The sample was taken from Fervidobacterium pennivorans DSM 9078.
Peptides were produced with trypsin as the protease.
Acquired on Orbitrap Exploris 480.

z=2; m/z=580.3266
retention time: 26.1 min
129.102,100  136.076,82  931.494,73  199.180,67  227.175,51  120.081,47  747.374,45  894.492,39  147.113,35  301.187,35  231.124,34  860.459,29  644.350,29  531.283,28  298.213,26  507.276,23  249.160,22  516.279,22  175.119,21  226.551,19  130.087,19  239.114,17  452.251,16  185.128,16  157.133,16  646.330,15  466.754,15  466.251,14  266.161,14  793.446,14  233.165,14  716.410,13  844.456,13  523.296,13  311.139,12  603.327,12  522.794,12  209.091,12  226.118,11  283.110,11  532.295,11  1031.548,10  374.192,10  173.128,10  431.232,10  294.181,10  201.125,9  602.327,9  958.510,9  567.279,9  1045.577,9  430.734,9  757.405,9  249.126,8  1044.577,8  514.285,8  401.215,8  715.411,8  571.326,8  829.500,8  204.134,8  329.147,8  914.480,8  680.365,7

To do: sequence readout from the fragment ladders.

Precursor (2+) at m/z 580.3266: neutral mass 1158.639 Da.

The y series goes from the C-terminus, and its starting value is water plus a proton (19.018):
y1 147.113: +128.095 = K
y2 294.181: +147.068 = F
y4 452.251: +158.070 = a mass that would fit A + S, or G + T
y5 567.279: +115.028 = D
y6 680.365: +113.086 = L/I
y7 793.446: +113.081 = L/I
y8 894.492: +101.046 = T
y9 1031.548: +137.056 = H
From the final y ion to the whole peptide (MH+): 128.10 = K

Reading, N- to C-terminus: KHTLLD[158.070]FK (unresolved stretches are given as masses). I and L are not distinguished.

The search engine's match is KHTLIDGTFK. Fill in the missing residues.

158.070 Da is GT, whose residues add up to 158.069.
Calculated mass 1158.640 Da; observed 1158.639 Da.

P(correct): 99%
Peak labels: y1 (147.11), y2 (294.18), y4 (452.25), y5 (567.28), y6 (680.37), y7 (793.45), y8 (894.49), y9 (1031.55), y9^2 (516.28), b2 (266.16), b9^2 (507.28), y1-H2O (129.10), y1-NH3 (130.09), prec-H2O^2 (571.33), Imm-F (120.08)